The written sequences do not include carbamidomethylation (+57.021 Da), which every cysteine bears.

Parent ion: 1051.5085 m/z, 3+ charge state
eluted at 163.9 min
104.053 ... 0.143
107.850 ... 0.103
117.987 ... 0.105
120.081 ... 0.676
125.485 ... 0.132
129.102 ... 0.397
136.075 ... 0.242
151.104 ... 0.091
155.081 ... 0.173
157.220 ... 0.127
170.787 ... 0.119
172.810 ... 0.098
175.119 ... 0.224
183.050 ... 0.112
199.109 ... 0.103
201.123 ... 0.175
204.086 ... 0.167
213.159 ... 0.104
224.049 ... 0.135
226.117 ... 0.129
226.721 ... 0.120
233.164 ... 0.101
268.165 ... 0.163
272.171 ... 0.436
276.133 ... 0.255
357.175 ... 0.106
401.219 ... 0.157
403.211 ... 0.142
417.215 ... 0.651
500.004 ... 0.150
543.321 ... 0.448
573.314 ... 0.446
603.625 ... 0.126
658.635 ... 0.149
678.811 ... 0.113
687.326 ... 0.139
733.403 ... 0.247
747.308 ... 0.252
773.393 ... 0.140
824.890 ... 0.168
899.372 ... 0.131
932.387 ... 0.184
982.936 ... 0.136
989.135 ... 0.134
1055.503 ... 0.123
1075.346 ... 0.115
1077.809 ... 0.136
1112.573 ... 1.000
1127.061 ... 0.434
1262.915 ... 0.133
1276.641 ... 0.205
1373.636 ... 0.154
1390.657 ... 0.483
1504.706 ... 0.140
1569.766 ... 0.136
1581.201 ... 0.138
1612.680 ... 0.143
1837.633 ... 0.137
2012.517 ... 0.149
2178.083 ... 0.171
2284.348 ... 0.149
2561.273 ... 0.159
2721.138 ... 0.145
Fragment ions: imm(M) = 104.053; imm(F) = 120.081; imm(Y) = 136.075; y1 = 175.119; y2 = 272.171; int(QID) = 357.175; y3 = 403.211; y5 = 573.314; b12-NH3++ = 678.811; b12++ = 687.326; b6 = 747.308; y7 = 773.393; b14++ = 824.890; b8 = 932.387; y10 = 1112.573; b12 = 1373.636; y12 = 1390.657
Peptide candidates: {"QRDSEMGQQSLLFQIDYPEIAEGIMPR isolated at M+1": "highly likely, 90%"}
Modified residues: none
Elemental formula: C136H215N37O45S2
Bond coverage: 11 of 26
Source protein: Splicing factor 3A subunit 2 (SF3A2, Q15428)
Protein's organism: Homo sapiens
Residues whose order the peaks leave open: Q1-M6, G7-Q8, Q9-L12, F13-Q14, D16-Y17, P18-I20, A21-E22, G23-I24

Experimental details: The sample under study is from Homo sapiens. Recorded for this sample: method: strong cation exchange fractionation; extract: strong cation exchange peptide fraction; fraction: SCX fraction 2. Enzymatic digestion was performed using trypsin. MS2 fragmentation method: HCD.